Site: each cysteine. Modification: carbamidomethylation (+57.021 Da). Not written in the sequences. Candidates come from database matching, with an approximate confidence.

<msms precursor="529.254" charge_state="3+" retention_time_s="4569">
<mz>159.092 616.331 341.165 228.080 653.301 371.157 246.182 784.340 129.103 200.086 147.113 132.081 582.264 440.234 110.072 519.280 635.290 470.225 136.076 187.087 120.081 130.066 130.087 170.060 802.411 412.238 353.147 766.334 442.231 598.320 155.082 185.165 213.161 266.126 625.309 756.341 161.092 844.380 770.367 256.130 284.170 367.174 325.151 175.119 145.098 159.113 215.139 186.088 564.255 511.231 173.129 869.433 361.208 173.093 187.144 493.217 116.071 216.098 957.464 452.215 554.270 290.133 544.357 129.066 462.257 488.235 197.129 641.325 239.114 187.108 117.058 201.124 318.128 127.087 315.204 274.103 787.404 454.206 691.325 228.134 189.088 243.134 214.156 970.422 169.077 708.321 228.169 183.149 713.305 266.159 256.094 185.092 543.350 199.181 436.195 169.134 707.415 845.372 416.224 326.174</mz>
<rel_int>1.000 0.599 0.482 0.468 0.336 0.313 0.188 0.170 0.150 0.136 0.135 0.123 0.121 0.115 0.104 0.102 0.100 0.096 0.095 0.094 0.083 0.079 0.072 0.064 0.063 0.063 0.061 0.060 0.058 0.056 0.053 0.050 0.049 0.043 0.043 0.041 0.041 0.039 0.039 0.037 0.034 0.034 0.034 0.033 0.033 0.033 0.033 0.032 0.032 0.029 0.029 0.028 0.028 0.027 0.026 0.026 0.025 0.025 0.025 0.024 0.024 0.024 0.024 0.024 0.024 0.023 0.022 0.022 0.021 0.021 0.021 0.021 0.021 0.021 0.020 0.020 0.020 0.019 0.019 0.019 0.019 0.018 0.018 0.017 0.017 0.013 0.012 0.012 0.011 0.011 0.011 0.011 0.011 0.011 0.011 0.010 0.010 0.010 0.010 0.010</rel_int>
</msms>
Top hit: AGHTSGAAMWPGTDVK
Assignment confidence: 99%
Chemical formula: C68H104N20O22S
Calculated mass: 1584.7355 Da
Intensity explained: 59%
Protein's organism: Homo sapiens
Fragment assignments:
147.113 → y1
246.182 → y2
361.208 → y3
462.257 → y4
519.280 → y5
616.331 → y6
802.411 → y7
129.066 → b2
266.126 → b3
367.174 → b4
454.206 → b5
511.231 → b6
582.264 → b7
653.301 → b8
784.340 → b9
970.422 → b10
129.103 → y1-H2O
130.087 → y1-NH3
228.169 → y2-H2O
598.320 → y6-H2O
436.195 → b5-H2O
493.217 → b6-H2O
564.255 → b7-H2O
635.290 → b8-H2O
766.334 → b9-H2O
554.270 → a7
625.309 → a8
127.087 → int. PG-CO
155.082 → int. PG
161.092 → int. TS-CO
189.088 → int. TS
216.098 → int. SGA
239.114 → int. HT
256.094 → int. GTD-H2O
256.130 → int. PGT
274.103 → int. GTD
290.133 → int. MW-CO
318.128 → int. MW
371.157 → int. PGTD
470.225 → int. PGTDV
110.072 → imm. H
159.092 → imm. W

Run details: The sample was prepared from Homo sapiens. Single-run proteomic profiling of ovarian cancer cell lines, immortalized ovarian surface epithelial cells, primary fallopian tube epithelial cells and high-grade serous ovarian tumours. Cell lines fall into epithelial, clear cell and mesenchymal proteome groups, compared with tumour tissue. For digestion, trypsin was used. Fragmentation: HCD.